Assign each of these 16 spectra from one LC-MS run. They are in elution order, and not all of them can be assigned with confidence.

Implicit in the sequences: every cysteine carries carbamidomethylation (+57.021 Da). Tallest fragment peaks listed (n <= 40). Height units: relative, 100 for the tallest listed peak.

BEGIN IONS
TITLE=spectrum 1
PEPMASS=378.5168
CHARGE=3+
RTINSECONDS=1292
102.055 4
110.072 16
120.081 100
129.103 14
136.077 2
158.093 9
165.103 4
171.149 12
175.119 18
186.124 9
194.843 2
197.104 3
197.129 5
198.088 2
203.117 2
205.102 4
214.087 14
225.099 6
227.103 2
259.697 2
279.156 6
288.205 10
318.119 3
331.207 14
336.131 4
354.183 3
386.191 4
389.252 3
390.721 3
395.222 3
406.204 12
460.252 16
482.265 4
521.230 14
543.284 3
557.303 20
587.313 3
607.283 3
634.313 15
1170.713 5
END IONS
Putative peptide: FQSHIDGSSR
Estimated confidence: very likely, 95%
Share of listed intensity explained: 52%
Source protein: Queuine tRNA-ribosyltransferase (tgt, S5ZUR0)
Fragment assignments: immonium H 110.07; immonium F 120.08; y_1-NH3 158.09; y_1 175.12; int(SH-CO) 197.10; int(SH) 225.10; y_7++ 386.19; y_4 406.20; y_5 521.23; y_6 634.31

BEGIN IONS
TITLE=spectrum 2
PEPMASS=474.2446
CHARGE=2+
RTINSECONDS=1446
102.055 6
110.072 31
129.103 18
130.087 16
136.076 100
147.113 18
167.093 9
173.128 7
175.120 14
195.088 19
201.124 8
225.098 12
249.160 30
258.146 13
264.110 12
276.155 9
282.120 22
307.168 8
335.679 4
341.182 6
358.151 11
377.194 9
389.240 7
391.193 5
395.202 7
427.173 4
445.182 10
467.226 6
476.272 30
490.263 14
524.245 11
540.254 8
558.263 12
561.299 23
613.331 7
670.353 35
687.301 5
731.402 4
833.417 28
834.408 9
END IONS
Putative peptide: ESGLAVTDR
Estimated confidence: very likely, 90%
Share of listed intensity explained: 11%
Source protein: Isoleucine--tRNA ligase (ileS, S5ZYU2)
Fragment assignments: a_1 102.06; y_1 175.12; y_3 391.19; y_4 490.26; y_5 561.30; y_7 731.40
Likely co-fragmented peptide: IYGHSLEK (2+, m/z 473.75): y_1 147.11; y_2 276.16; y_3 389.24; y_4 476.27; b_5 558.26; y_5 613.33; y_6 670.35; y_7 833.42

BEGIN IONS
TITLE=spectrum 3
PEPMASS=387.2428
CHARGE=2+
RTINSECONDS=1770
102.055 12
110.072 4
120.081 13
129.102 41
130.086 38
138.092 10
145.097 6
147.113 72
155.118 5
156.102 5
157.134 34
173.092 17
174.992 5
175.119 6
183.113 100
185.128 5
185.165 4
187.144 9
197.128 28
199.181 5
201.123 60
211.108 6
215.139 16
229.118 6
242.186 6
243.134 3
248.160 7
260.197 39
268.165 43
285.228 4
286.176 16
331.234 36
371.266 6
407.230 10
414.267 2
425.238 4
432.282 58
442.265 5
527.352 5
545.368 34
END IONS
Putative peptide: EVLTAIK
Estimated confidence: very likely, 95%
Share of listed intensity explained: 76%
Fragment assignments: a_1 102.06; y_1-H2O 129.10; y_1-NH3 130.09; int(TA-CO) 145.10; y_1 147.11; int(AI-CO) 157.13; int(TA) 173.09; int(AI) 185.13; int(LT-CO) 187.14; int(LT-H2O) 197.13; a_2 201.12; b_2-H2O 211.11; int(LT) 215.14; b_2 229.12; y_2-H2O 242.19; y_2 260.20; int(LTA-H2O) 268.17; int(LTA) 286.18; y_3 331.23; y_4-H2O 414.27; b_4-H2O 425.24; y_4 432.28; y_5-H2O 527.35; y_5 545.37

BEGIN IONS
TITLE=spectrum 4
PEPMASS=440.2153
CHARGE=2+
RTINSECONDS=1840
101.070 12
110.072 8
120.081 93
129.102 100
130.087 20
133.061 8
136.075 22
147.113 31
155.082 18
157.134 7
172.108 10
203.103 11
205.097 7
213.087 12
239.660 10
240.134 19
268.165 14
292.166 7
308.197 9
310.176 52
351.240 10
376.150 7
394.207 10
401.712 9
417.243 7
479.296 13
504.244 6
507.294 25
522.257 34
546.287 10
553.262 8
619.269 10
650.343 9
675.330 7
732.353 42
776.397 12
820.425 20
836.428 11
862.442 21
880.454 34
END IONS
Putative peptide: FGEEERL
Estimated confidence: very likely, 85%
Share of listed intensity explained: 21%
Source protein: Lipoprotein releasing system, ATP-binding protein (lolD, S6A100)
Fragment assignments: immonium F 120.08; b_2 205.10; y_3 417.24; y_4 546.29; y_5 675.33; y_6 732.35

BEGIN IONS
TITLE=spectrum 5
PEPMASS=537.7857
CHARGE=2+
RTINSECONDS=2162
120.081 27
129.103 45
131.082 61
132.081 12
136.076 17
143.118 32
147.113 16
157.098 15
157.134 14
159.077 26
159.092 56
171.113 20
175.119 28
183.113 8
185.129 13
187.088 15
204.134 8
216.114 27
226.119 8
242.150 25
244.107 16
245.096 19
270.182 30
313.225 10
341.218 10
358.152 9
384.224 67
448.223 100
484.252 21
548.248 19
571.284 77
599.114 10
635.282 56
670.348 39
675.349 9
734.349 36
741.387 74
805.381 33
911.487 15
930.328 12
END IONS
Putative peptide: unknown

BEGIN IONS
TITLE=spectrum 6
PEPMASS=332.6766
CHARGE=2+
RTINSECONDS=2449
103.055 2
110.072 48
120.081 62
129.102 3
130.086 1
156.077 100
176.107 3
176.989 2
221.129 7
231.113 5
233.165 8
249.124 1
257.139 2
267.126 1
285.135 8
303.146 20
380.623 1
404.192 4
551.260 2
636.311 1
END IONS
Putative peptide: none found

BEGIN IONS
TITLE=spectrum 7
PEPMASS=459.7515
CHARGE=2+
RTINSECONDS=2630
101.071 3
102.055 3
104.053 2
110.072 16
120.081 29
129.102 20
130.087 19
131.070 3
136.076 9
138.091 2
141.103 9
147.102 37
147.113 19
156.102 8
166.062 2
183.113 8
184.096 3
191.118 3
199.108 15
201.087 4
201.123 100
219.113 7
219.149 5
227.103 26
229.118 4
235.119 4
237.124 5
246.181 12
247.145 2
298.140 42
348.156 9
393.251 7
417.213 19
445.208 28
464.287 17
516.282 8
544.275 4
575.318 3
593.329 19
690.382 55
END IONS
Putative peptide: DLPEAFVK
Estimated confidence: near certain, 98%
Share of listed intensity explained: 76%
Source protein: Outer membrane protein beta-barrel domain-containing protein (TPE_2783, S5ZXK8)
Fragment assignments: immonium E 102.06; immonium F 120.08; y_1-H2O 129.10; y_1-NH3 130.09; y_1 147.11; int(AF-CO) 191.12; int(PE-CO) 199.11; int(EA) 201.09; a_2 201.12; int(AF) 219.11; int(FV-CO) 219.15; int(PE) 227.10; b_2 229.12; y_2 246.18; int(FV) 247.15; int(PEA) 298.14; int(EAF) 348.16; y_3 393.25; int(PEAF) 445.21; y_4 464.29; int(PEAFV) 544.28; y_5-H2O 575.32; y_5 593.33; y_6 690.38

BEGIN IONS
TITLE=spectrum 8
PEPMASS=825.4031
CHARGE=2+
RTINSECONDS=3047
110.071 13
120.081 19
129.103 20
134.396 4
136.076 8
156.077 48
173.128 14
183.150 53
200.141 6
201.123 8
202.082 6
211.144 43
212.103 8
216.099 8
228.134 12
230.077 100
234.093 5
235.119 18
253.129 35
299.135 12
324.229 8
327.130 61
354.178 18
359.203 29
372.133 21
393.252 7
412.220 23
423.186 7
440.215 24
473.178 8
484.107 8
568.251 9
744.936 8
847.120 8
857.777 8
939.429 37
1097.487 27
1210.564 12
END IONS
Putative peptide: unknown

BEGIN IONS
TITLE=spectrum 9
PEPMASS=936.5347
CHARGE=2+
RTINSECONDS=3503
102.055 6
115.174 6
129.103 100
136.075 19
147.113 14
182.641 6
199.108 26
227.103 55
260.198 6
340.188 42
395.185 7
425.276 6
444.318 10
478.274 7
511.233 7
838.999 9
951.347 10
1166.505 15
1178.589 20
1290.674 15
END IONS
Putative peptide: none found

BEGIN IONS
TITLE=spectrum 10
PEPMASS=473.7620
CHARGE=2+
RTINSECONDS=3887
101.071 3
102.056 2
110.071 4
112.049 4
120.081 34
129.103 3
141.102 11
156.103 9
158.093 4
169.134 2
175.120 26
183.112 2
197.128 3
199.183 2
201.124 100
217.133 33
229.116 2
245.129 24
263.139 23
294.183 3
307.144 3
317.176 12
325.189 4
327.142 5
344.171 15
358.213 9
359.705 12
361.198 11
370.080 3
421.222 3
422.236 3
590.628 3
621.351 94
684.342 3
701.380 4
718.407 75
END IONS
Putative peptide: DIPFLWR
Estimated confidence: toss-up, 50%
Fragment assignments: immonium F 120.08; y_1-NH3 158.09; y_1 175.12; a_2 201.12; int(PF-CO) 217.13; b_2 229.12; int(PF) 245.13; y_2-NH3 344.17; int(IPF) 358.21; y_5++ 359.71; y_2 361.20; y_4 621.35; y_5-NH3 701.38; y_5 718.41

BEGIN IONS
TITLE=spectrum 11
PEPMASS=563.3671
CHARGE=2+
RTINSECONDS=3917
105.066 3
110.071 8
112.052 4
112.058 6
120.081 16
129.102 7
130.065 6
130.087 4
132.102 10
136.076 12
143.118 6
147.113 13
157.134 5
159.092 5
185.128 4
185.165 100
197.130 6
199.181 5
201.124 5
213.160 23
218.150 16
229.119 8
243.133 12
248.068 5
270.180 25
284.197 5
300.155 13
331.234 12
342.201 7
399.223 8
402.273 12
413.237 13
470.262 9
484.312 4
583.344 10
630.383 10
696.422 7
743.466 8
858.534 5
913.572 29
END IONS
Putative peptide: not identified

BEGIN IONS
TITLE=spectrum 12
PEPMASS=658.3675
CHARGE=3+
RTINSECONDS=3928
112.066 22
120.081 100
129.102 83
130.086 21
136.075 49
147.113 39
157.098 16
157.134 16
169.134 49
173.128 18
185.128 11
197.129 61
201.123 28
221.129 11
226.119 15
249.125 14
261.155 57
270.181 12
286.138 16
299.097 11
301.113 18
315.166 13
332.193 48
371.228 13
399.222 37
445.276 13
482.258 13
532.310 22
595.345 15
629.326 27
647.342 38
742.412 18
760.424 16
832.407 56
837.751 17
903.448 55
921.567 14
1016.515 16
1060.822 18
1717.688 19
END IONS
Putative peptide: none found
Some peaks fit a peptide that may have been co-isolated: LGVEITFPVIAANDSIANK (3+, m/z 658.03): y_1 147.11; y_2 261.16; b_3 270.18; y_3 332.19; b_4 399.22; y_4 445.28; y_5 532.31; b_7 760.42; y_9 903.45

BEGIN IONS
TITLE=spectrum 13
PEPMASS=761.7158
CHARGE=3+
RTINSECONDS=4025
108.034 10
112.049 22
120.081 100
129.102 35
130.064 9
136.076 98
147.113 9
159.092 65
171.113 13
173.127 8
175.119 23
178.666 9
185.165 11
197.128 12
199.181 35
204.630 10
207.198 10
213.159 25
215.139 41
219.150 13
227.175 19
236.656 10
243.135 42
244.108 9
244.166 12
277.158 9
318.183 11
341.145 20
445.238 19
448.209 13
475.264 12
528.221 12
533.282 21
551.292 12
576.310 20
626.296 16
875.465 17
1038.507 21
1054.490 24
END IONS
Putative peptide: LEITYPGEGWVYLGETTAQR
Estimated confidence: very likely, 90%
Share of listed intensity explained: 40%
Source protein: Lipoprotein (TPE_1569, S6A8M0)
Fragment assignments: immonium Y 136.08; immonium W 159.09; y_1 175.12; a_2 215.14; b_2 243.14; int(PGEG) 341.15; y_4 475.26; y_5 576.31; int(PGEGWV) 626.30; y_8 875.47

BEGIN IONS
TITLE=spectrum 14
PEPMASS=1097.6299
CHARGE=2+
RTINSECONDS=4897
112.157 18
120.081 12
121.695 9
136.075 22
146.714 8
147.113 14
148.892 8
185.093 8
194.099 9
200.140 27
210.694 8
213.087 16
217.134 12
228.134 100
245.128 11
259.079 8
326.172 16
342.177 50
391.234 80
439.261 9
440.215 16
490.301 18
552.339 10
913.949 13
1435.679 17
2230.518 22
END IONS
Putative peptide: NLNIESIAALNPDLILVPFK
Estimated confidence: very likely, 90%
Share of listed intensity explained: 72%
Source protein: Iron ABC transporter substrate-binding protein (TPE_0289, S5ZRV8)
Fragment assignments: immonium F 120.08; y_1 147.11; int(PD-CO) 185.09; a_2 200.14; int(PD) 213.09; int(PF-CO) 217.13; b_2 228.13; int(PF) 245.13; int(PDL) 326.17; b_3 342.18; y_3 391.23; int(LNPD) 440.22; y_4 490.30; int(PDLIL) 552.34

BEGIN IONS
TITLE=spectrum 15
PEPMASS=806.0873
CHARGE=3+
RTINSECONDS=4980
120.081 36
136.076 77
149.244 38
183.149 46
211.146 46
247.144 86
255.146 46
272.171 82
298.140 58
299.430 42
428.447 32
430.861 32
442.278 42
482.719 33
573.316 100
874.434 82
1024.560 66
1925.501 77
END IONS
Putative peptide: no reliable match

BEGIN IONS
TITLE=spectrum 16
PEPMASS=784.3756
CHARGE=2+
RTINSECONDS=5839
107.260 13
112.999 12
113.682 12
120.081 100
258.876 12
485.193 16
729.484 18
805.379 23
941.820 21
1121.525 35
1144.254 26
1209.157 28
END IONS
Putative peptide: unidentified

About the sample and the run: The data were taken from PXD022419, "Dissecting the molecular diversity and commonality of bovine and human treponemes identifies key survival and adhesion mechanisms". Experimental condition: organism: Treponema pedis; material: cell pellet. Proteins were proteolysed with trypsin. Mass spectrometer used: Q Exactive.